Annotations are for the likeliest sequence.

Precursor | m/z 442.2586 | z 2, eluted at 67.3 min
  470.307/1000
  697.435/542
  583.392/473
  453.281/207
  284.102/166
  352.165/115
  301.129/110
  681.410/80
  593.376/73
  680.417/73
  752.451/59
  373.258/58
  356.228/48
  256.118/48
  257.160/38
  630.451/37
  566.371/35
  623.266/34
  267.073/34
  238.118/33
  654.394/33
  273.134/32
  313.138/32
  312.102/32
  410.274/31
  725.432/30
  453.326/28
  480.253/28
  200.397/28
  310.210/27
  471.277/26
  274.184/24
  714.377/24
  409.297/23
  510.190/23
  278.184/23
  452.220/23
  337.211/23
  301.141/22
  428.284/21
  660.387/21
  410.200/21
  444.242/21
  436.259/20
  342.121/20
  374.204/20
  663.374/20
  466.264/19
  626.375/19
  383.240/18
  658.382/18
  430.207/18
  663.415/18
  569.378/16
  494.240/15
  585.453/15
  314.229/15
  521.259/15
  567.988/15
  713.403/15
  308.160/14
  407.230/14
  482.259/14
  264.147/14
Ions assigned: y2 at 274.184, y3 at 373.258, y4 at 470.307, y5 at 583.392, y6 at 697.435, b2 at 301.129, y2-NH3 at 257.160, y3-NH3 at 356.228, y4-NH3 at 453.281, y5-NH3 at 566.371, y6-NH3 at 680.417, b2-NH3 at 284.102, b4-NH3 at 494.240, a2 at 273.134, internal-IPV at 310.210
Sequence: WNIPVVR [secure]
Mods: none
Error: -5.6 ppm
Bonds covered: 5 of 6
Taxon: Schizosaccharomyces pombe
Precursor neutral mass: 882.503 Da

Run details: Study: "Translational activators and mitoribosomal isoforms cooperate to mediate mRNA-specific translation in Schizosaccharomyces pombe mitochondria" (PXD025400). Organism(s): Schizosaccharomyces pombe 927. The sample: material: mitochondria; extract: anti-cMyc immunoprecipitate. The proteins had been digested by trypsin. The spectra were recorded on timsTOF Pro.